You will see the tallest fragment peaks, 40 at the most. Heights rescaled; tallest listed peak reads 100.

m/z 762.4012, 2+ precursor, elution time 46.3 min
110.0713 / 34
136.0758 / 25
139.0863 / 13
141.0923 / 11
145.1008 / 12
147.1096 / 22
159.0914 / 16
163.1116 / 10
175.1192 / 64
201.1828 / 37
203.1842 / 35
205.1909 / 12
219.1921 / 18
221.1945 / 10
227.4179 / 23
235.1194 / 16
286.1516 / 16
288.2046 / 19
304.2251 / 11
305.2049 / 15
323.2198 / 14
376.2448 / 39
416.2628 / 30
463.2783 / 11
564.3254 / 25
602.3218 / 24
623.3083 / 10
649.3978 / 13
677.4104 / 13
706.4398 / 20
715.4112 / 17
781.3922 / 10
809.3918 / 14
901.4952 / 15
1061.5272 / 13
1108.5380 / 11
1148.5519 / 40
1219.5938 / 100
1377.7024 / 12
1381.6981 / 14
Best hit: [iTRAQ8plex]-ASC[Carbamidomethyl]WLGELQR
P(correct): 0.99
Close rivals: -
Modified residues: an iTRAQ 8-plex tag on the N-terminus and carbamidomethylation on C3
Bonds covered: 7 of 9
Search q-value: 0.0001
Residues the ladder does not order: G6-E7, L8-Q9
Explained peaks:
110.0713 / 34 = none
136.0758 / 25 = none
139.0863 / 13 = none
141.0923 / 11 = none
145.1008 / 12 = none
147.1096 / 22 = none
159.0914 / 16 = immonium W
163.1116 / 10 = none
175.1192 / 64 = y1
201.1828 / 37 = none
203.1842 / 35 = none
205.1909 / 12 = none
219.1921 / 18 = none
221.1945 / 10 = none
227.4179 / 23 = none
235.1194 / 16 = none
286.1516 / 16 = y2-NH3
288.2046 / 19 = none
304.2251 / 11 = none
305.2049 / 15 = none
323.2198 / 14 = none
376.2448 / 39 = b1
416.2628 / 30 = y3
463.2783 / 11 = b2
564.3254 / 25 = none
602.3218 / 24 = y5
623.3083 / 10 = b3
649.3978 / 13 = none
677.4104 / 13 = none
706.4398 / 20 = none
715.4112 / 17 = y6
781.3922 / 10 = a4
809.3918 / 14 = b4
901.4952 / 15 = y7
1061.5272 / 13 = y8
1108.5380 / 11 = b7
1148.5519 / 40 = y9
1219.5938 / 100 = none
1377.7024 / 12 = none
1381.6981 / 14 = none

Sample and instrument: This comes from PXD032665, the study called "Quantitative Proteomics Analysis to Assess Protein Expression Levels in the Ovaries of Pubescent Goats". The specimen is from Capra hircus. Recorded for this sample: strain: Anhui white goat; material: ovary; itraq mix: prepubertal and pubertal ovaries. Proteolytic enzyme: trypsin. Analysis was carried out on Q Exactive HF.